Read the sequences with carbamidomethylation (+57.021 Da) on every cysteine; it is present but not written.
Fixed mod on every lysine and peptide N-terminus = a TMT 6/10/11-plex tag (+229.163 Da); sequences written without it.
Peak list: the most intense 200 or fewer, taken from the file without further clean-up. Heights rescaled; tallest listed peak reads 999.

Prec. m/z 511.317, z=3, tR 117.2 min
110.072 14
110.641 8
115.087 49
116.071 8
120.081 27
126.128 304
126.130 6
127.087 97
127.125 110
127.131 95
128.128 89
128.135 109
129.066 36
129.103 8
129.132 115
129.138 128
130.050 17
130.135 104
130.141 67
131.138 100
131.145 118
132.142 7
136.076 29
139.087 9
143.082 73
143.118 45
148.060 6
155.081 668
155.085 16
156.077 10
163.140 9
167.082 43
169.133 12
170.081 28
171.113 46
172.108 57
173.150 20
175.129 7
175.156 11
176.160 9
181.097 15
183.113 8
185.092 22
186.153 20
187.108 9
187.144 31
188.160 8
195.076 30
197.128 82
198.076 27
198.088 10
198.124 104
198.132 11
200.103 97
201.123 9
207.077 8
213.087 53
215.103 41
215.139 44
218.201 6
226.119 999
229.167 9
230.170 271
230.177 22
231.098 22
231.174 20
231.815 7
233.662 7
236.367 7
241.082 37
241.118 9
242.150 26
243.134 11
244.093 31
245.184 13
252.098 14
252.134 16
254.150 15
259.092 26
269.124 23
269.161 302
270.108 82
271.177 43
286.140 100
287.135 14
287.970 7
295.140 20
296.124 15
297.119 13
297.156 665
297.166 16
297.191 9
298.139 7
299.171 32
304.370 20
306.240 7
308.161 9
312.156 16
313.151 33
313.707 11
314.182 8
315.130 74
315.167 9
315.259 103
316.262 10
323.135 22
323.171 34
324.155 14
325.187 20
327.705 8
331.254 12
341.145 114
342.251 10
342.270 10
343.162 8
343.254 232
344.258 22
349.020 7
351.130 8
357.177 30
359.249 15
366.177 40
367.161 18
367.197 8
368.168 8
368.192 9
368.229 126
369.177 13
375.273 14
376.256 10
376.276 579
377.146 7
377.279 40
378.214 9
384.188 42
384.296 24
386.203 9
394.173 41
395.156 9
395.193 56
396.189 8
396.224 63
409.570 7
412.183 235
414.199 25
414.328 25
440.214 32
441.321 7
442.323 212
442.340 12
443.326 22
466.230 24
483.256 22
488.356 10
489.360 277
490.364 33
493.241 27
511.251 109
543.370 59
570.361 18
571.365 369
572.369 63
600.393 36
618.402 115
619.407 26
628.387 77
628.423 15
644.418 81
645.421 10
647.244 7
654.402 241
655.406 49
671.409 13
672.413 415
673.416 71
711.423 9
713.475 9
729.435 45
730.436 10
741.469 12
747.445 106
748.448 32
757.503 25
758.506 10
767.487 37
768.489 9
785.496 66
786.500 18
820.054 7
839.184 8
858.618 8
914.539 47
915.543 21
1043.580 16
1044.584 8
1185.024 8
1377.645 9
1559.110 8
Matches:
#1 IVETIEELK: 99%
Modifications: only the fixed ones | Monoisotopic mass: 1530.9275 Da | Matched intensity: 45% | Backbone bonds with an ion: 8 of 8 | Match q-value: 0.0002 | Source protein: Zinc finger MYM-type protein 3 (ZMYM3, Q14202) | Order not fixed by the main ion series: none
What each peak is: [(126.128, "tag reporter"), (126.130, "tag reporter"), (127.125, "tag reporter"), (127.131, "tag reporter"), (128.128, "tag reporter"), (128.135, "tag reporter"), (129.132, "tag reporter"), (129.138, "tag reporter"), (130.135, "tag reporter"), (130.141, "tag reporter"), (131.138, "tag reporter"), (131.145, "tag reporter"), (132.142, "tag reporter+i"), (230.170, "whole tag"), (231.174, "whole tag+i"), (245.184, "y2(2+)"), (315.259, "a1"), (316.262, "a1+i"), (343.254, "b1"), (344.258, "b1+i"), (359.249, "y1-NH3"), (376.276, "y1"), (377.279, "y1+i"), (414.328, "a2"), (442.323, "b2"), (443.326, "b2+i"), (489.360, "y2"), (490.364, "y2+i"), (543.370, "a3"), (571.365, "b3"), (572.369, "b3+i"), (600.393, "y3-H2O"), (618.402, "y3"), (619.407, "y3+i"), (644.418, "a4"), (645.421, "a4+i"), (654.402, "b4-H2O"), (655.406, "b4-H2O+i"), (672.413, "b4"), (673.416, "b4+i"), (729.435, "y4-H2O"), (730.436, "y4-H2O+i"), (747.445, "y4"), (748.448, "y4+i"), (757.503, "a5"), (758.506, "a5+i"), (767.487, "b5-H2O"), (768.489, "b5-H2O+i"), (785.496, "b5"), (786.500, "b5+i"), (914.539, "b6"), (915.543, "b6+i"), (1043.580, "b7"), (1044.584, "b7+i")]

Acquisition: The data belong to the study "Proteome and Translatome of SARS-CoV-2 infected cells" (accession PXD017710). The sample derives from Homo sapiens. Conditions of this sample: run type: fraction series; material: cells; fraction: 3. Proteolytic enzyme: trypsin. The fragmentation method was HCD, and the measurements were made on Q Exactive HF.